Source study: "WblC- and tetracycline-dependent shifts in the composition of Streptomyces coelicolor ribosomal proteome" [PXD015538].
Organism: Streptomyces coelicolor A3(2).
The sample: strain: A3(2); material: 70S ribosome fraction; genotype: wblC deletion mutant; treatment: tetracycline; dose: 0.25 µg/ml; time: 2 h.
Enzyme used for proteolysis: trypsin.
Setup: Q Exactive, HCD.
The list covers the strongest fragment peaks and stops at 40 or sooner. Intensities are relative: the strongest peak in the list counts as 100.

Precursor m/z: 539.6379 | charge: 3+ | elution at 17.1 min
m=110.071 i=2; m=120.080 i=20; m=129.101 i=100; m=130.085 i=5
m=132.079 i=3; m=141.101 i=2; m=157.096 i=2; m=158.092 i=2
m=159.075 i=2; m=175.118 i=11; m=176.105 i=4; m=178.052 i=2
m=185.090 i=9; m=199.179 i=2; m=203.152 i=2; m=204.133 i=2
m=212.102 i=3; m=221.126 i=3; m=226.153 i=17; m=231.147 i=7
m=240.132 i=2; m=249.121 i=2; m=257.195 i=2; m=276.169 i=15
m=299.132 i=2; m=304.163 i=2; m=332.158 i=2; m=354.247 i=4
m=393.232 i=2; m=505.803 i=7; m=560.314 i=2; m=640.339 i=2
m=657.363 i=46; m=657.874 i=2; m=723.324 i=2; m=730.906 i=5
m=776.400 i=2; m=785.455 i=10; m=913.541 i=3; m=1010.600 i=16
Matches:
- [Carbamidomethyl]-VFTTTPKKPNSALR - probable
PTMs: carbamidomethylation on the N-terminus
Elemental formula: C72H121N21O21
Calculated mass: 1615.9046 Da
Precursor mass error: -7.9 ppm
Explained intensity: 84%
Source protein: Small ribosomal subunit protein uS12 (rpsL, P0A4A3)
Protein positions: 37-50
Measured neutral mass: 1615.892 Da
Order taken from the database: N10-L13
Annotated peaks: imm(F) (120.080), a1 (129.101), b1 (157.096), y1-NH3 (158.092), internal-SA (159.075), y1 (175.118), internal-PN (212.102), internal-FT-CO (221.126), internal-PK (226.153), internal-FT (249.121), internal-KK (257.195), a2 (276.169), internal-PNS (299.132), b2 (304.163), internal-PKK (354.247), y7++ (393.232), y9++ (505.803), y5 (560.314), y6-NH3 (640.339), y6 (657.363), y13++ (730.906), y7 (785.455), y8 (913.541), y9 (1010.600)